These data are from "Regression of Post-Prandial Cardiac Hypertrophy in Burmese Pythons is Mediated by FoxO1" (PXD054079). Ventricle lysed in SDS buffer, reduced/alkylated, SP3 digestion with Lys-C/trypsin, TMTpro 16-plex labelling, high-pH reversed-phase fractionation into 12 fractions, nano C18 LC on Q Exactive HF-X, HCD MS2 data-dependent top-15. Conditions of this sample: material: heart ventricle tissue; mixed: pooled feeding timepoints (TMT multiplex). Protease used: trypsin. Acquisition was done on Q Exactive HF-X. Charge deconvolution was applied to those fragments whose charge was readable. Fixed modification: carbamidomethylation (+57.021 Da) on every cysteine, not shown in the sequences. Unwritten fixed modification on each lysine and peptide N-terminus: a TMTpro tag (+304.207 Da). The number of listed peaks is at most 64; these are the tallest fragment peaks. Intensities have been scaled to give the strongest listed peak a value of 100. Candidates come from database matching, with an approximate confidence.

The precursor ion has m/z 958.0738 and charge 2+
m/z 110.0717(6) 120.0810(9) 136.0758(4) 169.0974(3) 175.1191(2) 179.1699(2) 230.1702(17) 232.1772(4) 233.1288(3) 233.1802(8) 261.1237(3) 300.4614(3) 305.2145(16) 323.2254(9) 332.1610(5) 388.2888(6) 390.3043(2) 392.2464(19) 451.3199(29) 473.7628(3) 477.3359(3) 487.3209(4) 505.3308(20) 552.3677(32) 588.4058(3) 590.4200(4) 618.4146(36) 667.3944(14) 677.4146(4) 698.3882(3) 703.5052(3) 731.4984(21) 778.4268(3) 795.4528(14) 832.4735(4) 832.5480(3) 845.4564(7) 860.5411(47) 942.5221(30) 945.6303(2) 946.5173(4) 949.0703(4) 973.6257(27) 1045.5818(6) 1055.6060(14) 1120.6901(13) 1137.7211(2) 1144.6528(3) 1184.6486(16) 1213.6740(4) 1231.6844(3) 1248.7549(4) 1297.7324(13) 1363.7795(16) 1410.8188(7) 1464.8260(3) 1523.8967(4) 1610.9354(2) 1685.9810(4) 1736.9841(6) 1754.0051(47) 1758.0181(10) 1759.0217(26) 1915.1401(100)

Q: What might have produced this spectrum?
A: SLLLEIFQDTK, probability 99%

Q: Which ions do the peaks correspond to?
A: 120.0810 = imm F; 305.2145 = cleaved tag; 392.2464 = b1; 451.3199 = y1; 477.3359 = a2; 487.3209 = b2-H2O; 505.3308 = b2; 552.3677 = y2; 590.4200 = a3; 618.4146 = b3; 667.3944 = y3; 703.5052 = a4; 731.4984 = b4; 778.4268 = y4-NH3; 795.4528 = y4; 832.5480 = a5; 860.5411 = b5; 942.5221 = y5; 945.6303 = a6; 949.0703 = precursor-H2O^2; 973.6257 = b6; 1055.6060 = y6; 1120.6901 = b7; 1184.6486 = y7; 1248.7549 = b8; 1297.7324 = y8; 1363.7795 = b9; 1410.8188 = y9; 1464.8260 = b10; 1523.8967 = y10; 1915.1401 = precursor

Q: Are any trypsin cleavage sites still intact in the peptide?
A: Zero.

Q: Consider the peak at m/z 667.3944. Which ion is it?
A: m/z 667.3944 is y3: the last 3 residues (DTK), charge 1+.